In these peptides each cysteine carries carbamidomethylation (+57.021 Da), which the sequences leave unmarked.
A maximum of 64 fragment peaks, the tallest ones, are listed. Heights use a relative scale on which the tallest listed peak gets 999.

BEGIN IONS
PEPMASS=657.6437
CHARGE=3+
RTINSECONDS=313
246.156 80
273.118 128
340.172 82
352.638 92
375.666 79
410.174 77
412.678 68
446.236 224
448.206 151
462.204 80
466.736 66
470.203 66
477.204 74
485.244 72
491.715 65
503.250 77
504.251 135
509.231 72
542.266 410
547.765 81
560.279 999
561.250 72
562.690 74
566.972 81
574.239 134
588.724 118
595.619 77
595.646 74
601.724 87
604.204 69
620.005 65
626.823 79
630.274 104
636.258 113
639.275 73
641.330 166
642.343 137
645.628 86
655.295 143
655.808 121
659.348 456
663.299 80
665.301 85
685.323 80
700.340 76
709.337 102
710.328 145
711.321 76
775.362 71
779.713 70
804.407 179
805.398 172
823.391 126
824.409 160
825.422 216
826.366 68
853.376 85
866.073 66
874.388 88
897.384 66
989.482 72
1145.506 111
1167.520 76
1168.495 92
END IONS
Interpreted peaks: y6 (659.35) | y9(2+) (466.74) | y10 (989.48) | y14(2+) (709.34) | b7 (710.33) | b9(2+) (448.21) | b10(2+) (491.72) | y6-H2O (641.33) | y6-NH3 (642.34) | y14-H2O(2+) (700.34) | y17-NH3(2+) (826.37)
Putative peptide: QSSGHGRQGSGSGQ[Deamidated]SPSRGR
Estimated confidence: 50%
Other contenders: QSSGHGRQGSGSGQSPSRGR picked at isotope +1 10%; another sequence or form 40%
Deamidation and a 13C precursor both add about 1 Da.

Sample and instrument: The sample was prepared from Acetivibrio thermocellus DSM 2360. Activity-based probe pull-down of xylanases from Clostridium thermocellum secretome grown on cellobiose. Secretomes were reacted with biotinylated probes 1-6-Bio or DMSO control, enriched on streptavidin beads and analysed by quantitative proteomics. Sample details: strain: DSM 2360; material: secretome; medium: MTC medium with cellobiose. For digestion, trypsin was used. Spectra from timsTOF HT.